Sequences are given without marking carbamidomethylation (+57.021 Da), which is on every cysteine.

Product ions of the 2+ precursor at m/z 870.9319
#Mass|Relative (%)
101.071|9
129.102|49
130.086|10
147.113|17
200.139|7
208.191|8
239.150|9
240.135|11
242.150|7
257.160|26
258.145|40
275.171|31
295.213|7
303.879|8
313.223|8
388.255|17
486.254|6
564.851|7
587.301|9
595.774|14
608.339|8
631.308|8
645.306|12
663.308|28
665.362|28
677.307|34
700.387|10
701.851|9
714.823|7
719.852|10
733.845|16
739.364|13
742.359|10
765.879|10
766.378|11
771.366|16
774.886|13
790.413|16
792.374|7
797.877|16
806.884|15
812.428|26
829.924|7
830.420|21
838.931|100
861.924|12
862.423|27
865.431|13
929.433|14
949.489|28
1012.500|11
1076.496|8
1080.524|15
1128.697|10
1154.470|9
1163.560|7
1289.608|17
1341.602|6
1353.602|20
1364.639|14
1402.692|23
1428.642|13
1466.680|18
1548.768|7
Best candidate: KALSNM(ox)MHFGGYIQK - 95%
Mods: oxidation on M6
Formula: C77H121N21O21S2
Theoretical neutral mass: 1739.8487 Da
Explained intensity: 77%
Protein match: Troponin T, cardiac muscle (TNNT2, P45379)
Residues: 186-200
Species: Homo sapiens
Explained peaks: 838.931 -> precursor-CH4SO++ | 129.102 -> y1-H2O | 258.145 -> y2-NH3 | 677.307 -> b12++ | 275.171 -> y2 | 949.489 -> y8 | 665.362 -> y6 | 862.423 -> precursor-NH3++ | 812.428 -> y7 | 257.160 -> y2-H2O | 1402.692 -> b13-CH4SO | 1353.602 -> b12 | 1466.680 -> b13 | 388.255 -> y3 | 147.113 -> y1 | 1289.608 -> b12-CH4SO | 771.366 -> y13++ | 797.877 -> b14++ | 733.845 -> b13++ | 806.884 -> y14++ | 1080.524 -> y9 | 595.774 -> b11++ | 1364.639 -> y12-CH4SO | 929.433 -> b8 | 865.431 -> b8-CH4SO | 739.364 -> y13-CH4SO++ | 1428.642 -> y12 | 774.886 -> y14-CH4SO++ | 861.924 -> precursor-H2O++ | 1012.500 -> b9-CH4SO | 130.086 -> y1-NH3 | 101.071 -> immonium Q | 313.223 -> b3 | 608.339 -> y5 | 1076.496 -> b9 | 242.150 -> int(IQ) | 1163.560 -> y10-CH4SO | 1548.768 -> y14-CH4SO | 295.213 -> b3-H2O | 792.374 -> b7 | 200.139 -> b2 | 714.823 -> y12++ | 1341.602 -> y11

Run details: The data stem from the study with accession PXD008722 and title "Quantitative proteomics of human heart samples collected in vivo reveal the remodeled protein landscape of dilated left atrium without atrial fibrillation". This one is from Homo sapiens. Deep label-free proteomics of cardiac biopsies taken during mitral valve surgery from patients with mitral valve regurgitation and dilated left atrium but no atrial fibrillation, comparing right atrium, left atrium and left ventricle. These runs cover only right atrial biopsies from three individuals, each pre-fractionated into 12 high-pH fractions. Sample conditions: material: right atrium biopsy; clinical group: mitral valve regurgitation; fraction: 5. Cleaved with trypsin. Fragmentation by HCD; spectra measured on Q Exactive.